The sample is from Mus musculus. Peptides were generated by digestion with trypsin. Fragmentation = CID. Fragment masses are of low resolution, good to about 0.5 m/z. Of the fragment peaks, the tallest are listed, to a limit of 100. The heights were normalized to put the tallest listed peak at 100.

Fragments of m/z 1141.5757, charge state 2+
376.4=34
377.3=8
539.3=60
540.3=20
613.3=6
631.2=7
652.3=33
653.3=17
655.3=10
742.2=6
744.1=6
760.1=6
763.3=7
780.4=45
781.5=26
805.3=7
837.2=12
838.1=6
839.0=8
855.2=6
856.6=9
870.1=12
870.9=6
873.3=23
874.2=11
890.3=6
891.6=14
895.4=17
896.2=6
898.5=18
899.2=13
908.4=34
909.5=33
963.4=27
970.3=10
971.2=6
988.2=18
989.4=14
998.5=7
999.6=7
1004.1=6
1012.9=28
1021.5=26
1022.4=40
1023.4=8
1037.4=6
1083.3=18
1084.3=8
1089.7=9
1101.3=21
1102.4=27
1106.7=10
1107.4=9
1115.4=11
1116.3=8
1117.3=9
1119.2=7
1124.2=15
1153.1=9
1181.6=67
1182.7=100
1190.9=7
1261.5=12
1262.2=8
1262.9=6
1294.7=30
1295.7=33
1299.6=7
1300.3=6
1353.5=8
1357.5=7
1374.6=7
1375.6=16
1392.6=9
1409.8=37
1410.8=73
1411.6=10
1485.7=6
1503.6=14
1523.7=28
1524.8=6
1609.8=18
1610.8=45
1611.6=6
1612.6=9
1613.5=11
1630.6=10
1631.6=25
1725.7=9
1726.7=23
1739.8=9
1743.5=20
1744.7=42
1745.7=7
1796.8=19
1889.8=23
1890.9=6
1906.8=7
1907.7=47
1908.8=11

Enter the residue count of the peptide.
17 residues long.

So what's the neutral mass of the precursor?
2281.137 Da, where the mass equals 2 times (m/z − 1.00728).

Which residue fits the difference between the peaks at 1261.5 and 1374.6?
The spacing comes out at 113.1. That corresponds to leucine or isoleucine (L/I), residue mass 113.1.

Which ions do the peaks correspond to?
y1 = 376.4 | y2 = 539.3 | y3 = 652.3 | y4 = 780.4 | y5 = 908.4 | y6 = 1021.5 | y7 = 1181.6 | y8 = 1294.7 | y9 = 1409.8 | y11 = 1609.8 | y11^2 = 805.3 | y12^2 = 870.1 | y13^2 = 898.5 | b7 = 760.1 | b8 = 873.3 | b9 = 988.2 | b10 = 1101.3 | b11 = 1261.5 | b12 = 1374.6 | b14 = 1630.6 | b15 = 1743.5 | b16 = 1906.8 | y4-NH3 = 763.3 | y9-NH3 = 1392.6 | b6-H2O = 655.3 | b7-H2O = 742.2 | b8-H2O = 855.2 | b9-H2O = 970.3 | b10-H2O = 1083.3 | b12-NH3 = 1357.5 | b13-NH3 = 1485.7 | b14-H2O = 1612.6 | b14-NH3 = 1613.5 | b15-H2O = 1725.7 | b15-NH3 = 1726.7 | b16-NH3 = 1889.8 | y1 13C = 377.3 | y2 13C = 540.3 | y3 13C = 653.3 | y4 13C = 781.5 | b8 13C = 874.2 | b9-H2O 13C = 971.2 | b9 13C = 989.4 | b10-H2O 13C = 1084.3 | b16-NH3 13C = 1890.9

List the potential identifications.
* EEVEGESLDLC(+57.02)LQQLYK(+229.16) [0.99]

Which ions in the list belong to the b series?
b7, b8, b9, b10, b11, b12, b14, b15 and b16.

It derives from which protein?
Protein phosphatase 1E (Ppm1e, Q80TL0), residues 135 to 151.

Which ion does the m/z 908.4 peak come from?
m/z: 908.4 | Ion: y5 | Description: the last 5 residues (QQLYK), charge 1+